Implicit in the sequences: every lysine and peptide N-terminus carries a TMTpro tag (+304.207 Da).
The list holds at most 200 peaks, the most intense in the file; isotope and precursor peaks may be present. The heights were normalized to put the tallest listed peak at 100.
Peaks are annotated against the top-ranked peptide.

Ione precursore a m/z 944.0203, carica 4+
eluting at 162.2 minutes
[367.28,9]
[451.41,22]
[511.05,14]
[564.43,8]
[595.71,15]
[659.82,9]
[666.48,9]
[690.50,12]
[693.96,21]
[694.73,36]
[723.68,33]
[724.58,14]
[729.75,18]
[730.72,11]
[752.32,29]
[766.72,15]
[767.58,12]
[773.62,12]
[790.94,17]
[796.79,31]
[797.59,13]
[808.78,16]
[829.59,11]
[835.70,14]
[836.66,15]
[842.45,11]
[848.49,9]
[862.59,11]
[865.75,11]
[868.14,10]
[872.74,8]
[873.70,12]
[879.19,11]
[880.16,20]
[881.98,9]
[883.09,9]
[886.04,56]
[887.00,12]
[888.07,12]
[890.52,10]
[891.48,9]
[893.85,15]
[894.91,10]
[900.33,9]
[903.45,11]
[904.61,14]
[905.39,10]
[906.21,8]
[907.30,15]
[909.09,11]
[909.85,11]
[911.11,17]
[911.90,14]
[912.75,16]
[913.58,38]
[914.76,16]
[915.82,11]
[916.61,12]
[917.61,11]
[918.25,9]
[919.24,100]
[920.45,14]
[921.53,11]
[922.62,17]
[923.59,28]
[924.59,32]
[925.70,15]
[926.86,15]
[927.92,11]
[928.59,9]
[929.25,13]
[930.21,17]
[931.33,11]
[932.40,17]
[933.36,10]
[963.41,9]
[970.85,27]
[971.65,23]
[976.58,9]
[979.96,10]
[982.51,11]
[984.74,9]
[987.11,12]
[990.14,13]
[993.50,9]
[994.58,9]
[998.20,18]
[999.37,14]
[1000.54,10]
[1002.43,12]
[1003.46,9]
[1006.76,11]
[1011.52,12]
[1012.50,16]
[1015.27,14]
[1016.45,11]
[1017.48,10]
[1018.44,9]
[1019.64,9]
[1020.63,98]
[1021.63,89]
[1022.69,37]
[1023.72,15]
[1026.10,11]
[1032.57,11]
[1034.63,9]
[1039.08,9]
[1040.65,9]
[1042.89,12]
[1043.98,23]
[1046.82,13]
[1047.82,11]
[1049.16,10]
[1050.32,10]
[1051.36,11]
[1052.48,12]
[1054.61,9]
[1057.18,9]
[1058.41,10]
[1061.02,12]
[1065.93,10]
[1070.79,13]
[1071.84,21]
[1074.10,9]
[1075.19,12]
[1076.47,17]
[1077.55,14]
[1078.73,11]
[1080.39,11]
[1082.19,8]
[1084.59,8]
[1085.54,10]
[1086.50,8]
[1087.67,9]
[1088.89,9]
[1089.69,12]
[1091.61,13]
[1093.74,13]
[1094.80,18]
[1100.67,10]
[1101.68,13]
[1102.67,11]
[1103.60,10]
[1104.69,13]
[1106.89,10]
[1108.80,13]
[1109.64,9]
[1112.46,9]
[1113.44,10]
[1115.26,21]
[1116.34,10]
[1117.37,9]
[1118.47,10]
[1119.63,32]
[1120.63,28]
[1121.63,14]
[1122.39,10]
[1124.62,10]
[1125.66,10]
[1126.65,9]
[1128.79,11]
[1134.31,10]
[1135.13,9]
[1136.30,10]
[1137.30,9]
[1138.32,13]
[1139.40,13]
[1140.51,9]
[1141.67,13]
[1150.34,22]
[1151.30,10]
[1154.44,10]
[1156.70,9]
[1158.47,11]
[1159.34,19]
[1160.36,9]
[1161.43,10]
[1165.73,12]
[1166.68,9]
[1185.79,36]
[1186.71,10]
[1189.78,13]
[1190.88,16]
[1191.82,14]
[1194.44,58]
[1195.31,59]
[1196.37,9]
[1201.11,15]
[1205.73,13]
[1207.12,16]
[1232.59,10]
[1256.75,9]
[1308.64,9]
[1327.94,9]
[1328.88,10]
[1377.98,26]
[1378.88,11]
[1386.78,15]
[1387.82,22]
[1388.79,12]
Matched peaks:
- 1020.63: y10
- 1194.44: b19++
- 723.68: y7 or b10++
- 1119.63: y11
- 923.59: y9
- 1120.63: y11 isotope
- 1386.78: y14
- 836.66: y8
- 1189.78: b8
- 1136.30: y22++
- 666.48: y6
What it could be:
  AM[Oxidation]QALLQIQQGLQTLQTEAPGLVPSLGSFGISR 0.90
Mass error: +0.1 ppm | Explained intensity: 11% | Backbone bonds with an ion: 8 of 32 | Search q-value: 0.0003 | Source protein: Ubiquilin-4 (UBQLN4, Q9NRR5) | Position in protein: 465-497 | Organism: Homo sapiens | Precursor neutral mass: 3772.052 Da | Order taken from the database: A1-I8, Q9-G11, L12-A19, P20-L22, L26-G27, S28-R33

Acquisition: The material is from Homo sapiens. Proteolysis was carried out with trypsin. These are CID spectra acquired on Orbitrap Fusion Lumos. Fragment m/z values are accurate only to about 0.5.